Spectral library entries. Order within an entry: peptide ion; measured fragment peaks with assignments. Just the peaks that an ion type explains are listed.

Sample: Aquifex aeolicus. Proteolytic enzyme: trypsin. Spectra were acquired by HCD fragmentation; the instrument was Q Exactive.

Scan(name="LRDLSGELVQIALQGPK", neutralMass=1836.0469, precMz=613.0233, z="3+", mz=[157.133, 183.112, 185.129, 201.124, 228.134, 229.118, 244.165, 301.187, 313.187, 386.202, 411.236, 429.248, 442.746, 542.331, 642.357, 726.451, 743.405, 771.398, 837.484, 854.509, 884.483, 953.578, 955.560, 983.554, 1111.604], height=[131, 54, 82, 211, 107, 92, 136, 343, 47, 73, 53, 177, 63, 234, 56, 491, 86, 999, 322, 600, 968, 122, 137, 290, 229], label=["internal IA-CO", "internal LS-H2O", "internal IA", "internal LS", "internal VQ", "internal DL", "y2", "y3", "internal QIA", "b7²⁺", "y4-H2O", "y4", "b8²⁺", "y5", "b6", "y7", "a7", "b7", "y8-NH3", "y8", "b8", "y9", "a9", "b9", "b10"])
Confidence in the match: 0.99

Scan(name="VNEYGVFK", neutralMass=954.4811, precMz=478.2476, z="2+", mz=[157.097, 186.123, 197.092, 214.118, 216.098, 226.082, 244.092, 276.170, 277.154, 294.181, 320.161, 326.133, 343.162, 350.134, 393.250, 407.156, 450.270, 464.178, 535.250, 546.219, 563.243, 613.334, 724.365, 742.374, 838.403, 839.394, 856.418], height=[75, 89, 280, 268, 64, 53, 134, 108, 159, 824, 108, 78, 72, 84, 69, 81, 536, 210, 62, 90, 71, 494, 162, 581, 60, 501, 999], label=["internal GV", "a2", "b2-NH3", "b2", "internal NE-CO", "internal NE-H2O", "internal NE", "y2-H2O", "y2-NH3", "y2", "internal YGV", "b3-NH3", "b3", "internal EYG", "y3", "internal NEY", "y4", "internal NEYG", "a5", "b5-NH3", "b5", "y5", "y6-H2O", "y6", "y7-H2O", "y7-NH3", "y7"])
Confidence in the match: 0.99